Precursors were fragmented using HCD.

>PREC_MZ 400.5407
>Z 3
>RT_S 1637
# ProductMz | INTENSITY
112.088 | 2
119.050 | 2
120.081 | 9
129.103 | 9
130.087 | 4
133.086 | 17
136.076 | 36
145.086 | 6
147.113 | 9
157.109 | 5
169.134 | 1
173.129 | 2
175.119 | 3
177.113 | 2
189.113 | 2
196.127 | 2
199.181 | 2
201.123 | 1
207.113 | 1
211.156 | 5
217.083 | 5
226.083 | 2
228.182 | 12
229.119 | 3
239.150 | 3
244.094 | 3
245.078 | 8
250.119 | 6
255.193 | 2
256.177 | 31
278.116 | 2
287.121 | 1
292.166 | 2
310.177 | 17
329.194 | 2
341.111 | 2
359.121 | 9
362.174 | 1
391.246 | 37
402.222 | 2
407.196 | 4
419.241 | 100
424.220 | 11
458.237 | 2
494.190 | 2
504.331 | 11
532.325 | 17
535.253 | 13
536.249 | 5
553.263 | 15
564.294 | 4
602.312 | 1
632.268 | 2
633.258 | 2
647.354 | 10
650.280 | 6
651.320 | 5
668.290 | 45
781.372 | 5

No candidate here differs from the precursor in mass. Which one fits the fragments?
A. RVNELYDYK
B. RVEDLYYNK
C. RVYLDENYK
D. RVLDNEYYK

RVYLDENYK, listed as C. b and y ion matches: 3 for A, 3 for B, 10 for C and 3 for D.

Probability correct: 0.99
Fragment ions: {"b(3)": 419.241, "y(5)": 668.290, "a(3)": 391.246, "Imm-Y": 136.076, "b(2)": 256.177, "b(4)": 532.325, "y(2)": 310.177, "y(4)": 553.263, "y(4)-18": 535.253, "a(2)": 228.182, "y(3)": 424.220, "a(4)": 504.331, "b(5)": 647.354, "internal DEN": 359.121, "y(1)": 147.113, "y(1)-18": 129.103, "internal DE": 245.078, "y(5)-18": 650.280, "internal NY-28": 250.119, "y(6)": 781.372, "internal DE-28": 217.083, "y(3)-17": 407.196, "y(1)-17": 130.087, "b(2)-17": 239.150, "internal EN": 244.094, "internal LD": 229.119, "internal DEN-18": 341.111, "Imm-R-17": 112.088, "y(2)-18": 292.166, "internal EN-18": 226.083, "internal NY": 278.116, "internal LD-28": 201.123}